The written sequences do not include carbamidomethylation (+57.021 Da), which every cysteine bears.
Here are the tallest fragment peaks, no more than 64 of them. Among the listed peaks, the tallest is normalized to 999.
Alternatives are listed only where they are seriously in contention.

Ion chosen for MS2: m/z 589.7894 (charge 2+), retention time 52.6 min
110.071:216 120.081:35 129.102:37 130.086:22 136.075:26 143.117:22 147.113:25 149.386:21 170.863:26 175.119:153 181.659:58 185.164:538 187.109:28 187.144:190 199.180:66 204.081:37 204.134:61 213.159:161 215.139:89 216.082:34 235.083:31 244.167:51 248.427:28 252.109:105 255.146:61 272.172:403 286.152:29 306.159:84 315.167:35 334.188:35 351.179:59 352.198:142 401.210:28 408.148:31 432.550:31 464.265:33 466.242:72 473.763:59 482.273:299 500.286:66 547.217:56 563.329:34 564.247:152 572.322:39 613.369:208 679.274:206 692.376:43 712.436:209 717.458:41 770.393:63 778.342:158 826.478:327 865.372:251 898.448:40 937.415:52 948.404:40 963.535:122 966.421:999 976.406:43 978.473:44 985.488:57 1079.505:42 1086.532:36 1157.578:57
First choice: VITSVDEEMR (confidence 0.99)
Modified residues: none
Elemental formula: C48H83N13O19S
Cleavages seen: 8 of 9
Protein: DNA-directed RNA polymerase subunit beta' (rpoC, P9WGY7)
Residues: 135-144
Taxon: Mycobacterium tuberculosis
Observed mass: 1177.564 Da
Specificity: one end was not made by the enzyme
Order not fixed by the main ion series: none
Annotation: 175.119 -> y1; 185.164 -> a2; 187.109 -> internal SV; 187.144 -> internal IT-28; 213.159 -> b2; 215.139 -> internal IT; 306.159 -> y2; 547.217 -> y4-17; 564.247 -> y4; 679.274 -> y5; 778.342 -> y6; 865.372 -> y7; 948.404 -> y8-18; 966.421 -> y8; 1079.505 -> y9

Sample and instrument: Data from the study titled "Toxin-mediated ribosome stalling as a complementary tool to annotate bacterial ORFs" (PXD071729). Origin (species): Mycobacterium tuberculosis H37Rv. Cleaved with trypsin. The measurements were made on Orbitrap Eclipse.